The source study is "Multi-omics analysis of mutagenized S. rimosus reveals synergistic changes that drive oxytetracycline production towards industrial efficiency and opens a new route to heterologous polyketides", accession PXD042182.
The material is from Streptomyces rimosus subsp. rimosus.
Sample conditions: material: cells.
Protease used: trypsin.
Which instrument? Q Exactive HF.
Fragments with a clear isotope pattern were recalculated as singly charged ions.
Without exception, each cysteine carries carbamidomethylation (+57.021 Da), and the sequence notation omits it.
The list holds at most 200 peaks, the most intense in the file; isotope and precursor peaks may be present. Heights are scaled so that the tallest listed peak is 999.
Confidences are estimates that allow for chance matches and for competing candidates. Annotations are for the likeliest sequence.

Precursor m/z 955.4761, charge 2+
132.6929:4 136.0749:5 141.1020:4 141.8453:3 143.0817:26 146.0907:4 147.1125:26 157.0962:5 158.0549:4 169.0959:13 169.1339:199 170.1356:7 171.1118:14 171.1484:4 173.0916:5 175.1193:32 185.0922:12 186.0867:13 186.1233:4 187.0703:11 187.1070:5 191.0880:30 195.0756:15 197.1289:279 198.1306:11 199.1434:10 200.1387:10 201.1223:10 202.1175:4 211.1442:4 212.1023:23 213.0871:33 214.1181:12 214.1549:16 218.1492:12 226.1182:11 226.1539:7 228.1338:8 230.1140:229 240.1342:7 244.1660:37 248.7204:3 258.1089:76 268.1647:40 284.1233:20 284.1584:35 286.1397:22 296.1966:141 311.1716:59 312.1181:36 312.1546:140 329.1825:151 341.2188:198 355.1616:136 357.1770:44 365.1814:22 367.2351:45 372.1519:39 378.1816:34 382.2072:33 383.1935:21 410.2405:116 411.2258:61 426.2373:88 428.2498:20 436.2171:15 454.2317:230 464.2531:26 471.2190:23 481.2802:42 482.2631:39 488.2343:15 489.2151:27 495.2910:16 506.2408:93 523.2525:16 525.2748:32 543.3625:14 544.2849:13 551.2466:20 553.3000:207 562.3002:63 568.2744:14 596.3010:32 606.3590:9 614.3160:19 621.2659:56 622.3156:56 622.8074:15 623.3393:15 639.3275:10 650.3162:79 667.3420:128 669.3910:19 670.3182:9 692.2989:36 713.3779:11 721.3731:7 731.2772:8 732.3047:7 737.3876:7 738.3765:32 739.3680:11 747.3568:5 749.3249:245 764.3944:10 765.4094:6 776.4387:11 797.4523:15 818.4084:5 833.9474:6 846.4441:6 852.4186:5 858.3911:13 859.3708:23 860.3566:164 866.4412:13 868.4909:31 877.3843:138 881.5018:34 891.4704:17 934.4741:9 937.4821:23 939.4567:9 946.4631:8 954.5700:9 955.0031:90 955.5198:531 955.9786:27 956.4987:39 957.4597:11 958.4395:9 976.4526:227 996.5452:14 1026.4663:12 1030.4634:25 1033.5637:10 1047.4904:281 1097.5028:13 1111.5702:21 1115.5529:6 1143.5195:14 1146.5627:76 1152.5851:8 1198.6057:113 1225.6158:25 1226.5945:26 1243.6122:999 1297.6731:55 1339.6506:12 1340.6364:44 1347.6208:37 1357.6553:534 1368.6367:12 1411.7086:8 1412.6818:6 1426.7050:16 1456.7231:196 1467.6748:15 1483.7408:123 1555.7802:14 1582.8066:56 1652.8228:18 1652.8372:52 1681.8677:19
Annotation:
147.1125 → y1+ +K
218.1492 → y2+ +A
378.1816 → y3+ +C
506.2408 → y4+ +Q
621.2659 → y5+ +D
692.2989 → y6+ +A
749.3249 → y7+ +G
877.3843 → y8+ +Q
976.4526 → y9+ +V
1047.4904 → y10+ +A
1146.5627 → y11+ +V
1243.6122 → y12+ +P
622.3156 → y12++
1357.6553 → y13+ +N
1456.7231 → y14+ +V
1555.7802 → y15+ +V
1652.8372 → y16+ +P
143.0817 → b2+ +AA
258.1089 → b3+ +D
355.1616 → b4+ +P
454.2317 → b5+ +V
553.3000 → b6+ +V
667.3420 → b7+ +N
764.3944 → b8+ +P
1033.5637 → b11+ +VAV
200.1387 → y2-H2O+
201.1223 → y2-NH3+
489.2151 → y4-NH3+
732.3047 → y7-NH3+
859.3708 → y8-H2O+
860.3566 → y8-NH3+
958.4395 → y9-H2O+
1030.4634 → y10-NH3+
1226.5945 → y12-NH3+
1339.6506 → y13-H2O+
1340.6364 → y13-NH3+
818.4084 → y16-NH3++
436.2171 → b5-H2O+
650.3162 → b7-NH3+
846.4441 → b9-NH3+
230.1140 → a3+
426.2373 → a5+
946.4631 → prec-H2O++
169.1339 → internal PV-CO
171.1118 → internal VA
171.1484 → internal VV-CO
185.0922 → internal DP-CO
186.0867 → internal QG
186.1233 → internal VN-CO
187.0703 → internal AD
197.1289 → internal PV
199.1434 → internal VV
212.1023 → internal NP
213.0871 → internal DP
214.1181 → internal VN
228.1338 → internal VQ
268.1647 → internal PVA
284.1233 → internal ADP
296.1966 → internal PVV
311.1716 → internal VNP
312.1546 → internal DPV
367.2351 → internal PVAV
372.1519 → internal QGAD
382.2072 → internal NPVA
383.1935 → internal ADPV
410.2405 → internal PVVN
411.2258 → internal DPVV
495.2910 → internal PVAVQ
606.3590 → internal PVVNPV
170.1356 → internal PV-CO isotope
198.1306 → internal PV isotope
Assignment: AADPVVNPVAVQGADQCAK
Assignment confidence: very strong, 99%
PTMs: only the fixed ones; Calculated mass: 1908.9364 Da; Error: +0.7 ppm; Backbone bonds with an ion: 17 of 18; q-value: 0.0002; Taxon: Streptomyces rimosus; Observed mass: 1908.938 Da; Order not shown by the fragments: none